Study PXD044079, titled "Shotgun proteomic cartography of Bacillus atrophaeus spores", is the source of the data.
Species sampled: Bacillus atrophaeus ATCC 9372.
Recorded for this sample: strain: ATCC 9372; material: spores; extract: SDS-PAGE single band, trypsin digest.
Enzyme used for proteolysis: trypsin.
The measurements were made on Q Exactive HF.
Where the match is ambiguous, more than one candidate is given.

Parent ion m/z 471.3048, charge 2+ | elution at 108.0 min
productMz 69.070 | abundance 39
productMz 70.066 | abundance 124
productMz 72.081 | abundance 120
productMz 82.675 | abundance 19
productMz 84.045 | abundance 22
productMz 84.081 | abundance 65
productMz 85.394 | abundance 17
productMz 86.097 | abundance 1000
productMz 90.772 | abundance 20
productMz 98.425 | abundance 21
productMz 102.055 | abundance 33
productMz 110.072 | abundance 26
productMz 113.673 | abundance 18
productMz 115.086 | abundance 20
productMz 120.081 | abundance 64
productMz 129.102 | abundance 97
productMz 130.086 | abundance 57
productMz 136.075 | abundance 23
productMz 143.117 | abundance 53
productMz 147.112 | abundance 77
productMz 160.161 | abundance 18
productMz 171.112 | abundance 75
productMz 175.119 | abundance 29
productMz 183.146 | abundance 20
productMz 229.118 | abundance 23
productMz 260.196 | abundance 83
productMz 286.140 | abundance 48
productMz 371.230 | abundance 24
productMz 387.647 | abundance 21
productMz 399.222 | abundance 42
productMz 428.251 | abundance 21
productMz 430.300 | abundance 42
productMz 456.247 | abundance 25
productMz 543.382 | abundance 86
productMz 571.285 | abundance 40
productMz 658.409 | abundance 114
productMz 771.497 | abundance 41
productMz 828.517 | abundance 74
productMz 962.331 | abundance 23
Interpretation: LGIDLGIIK, 0.99
Modified residues: none
Calculated monoisotopic mass: 940.5957 Da
Error: -0.7 ppm
Intensity explained: 72%
Bonds covered: 7 of 8
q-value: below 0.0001
Neutral mass: 940.595 Da
Order not shown by the fragments: G6-I7
Matched peaks: 86.097 imm L/I; 658.409 y6; 129.102 y1-H2O; 543.382 y5; 260.196 y2; 147.112 y1; 171.112 b2; 828.517 y8; 84.081 imm K-NH3; 130.086 y1-NH3; 143.117 a2; 286.140 int. GID; 430.300 y4; 399.222 b4; 771.497 y7; 371.230 a4; 229.118 int. ID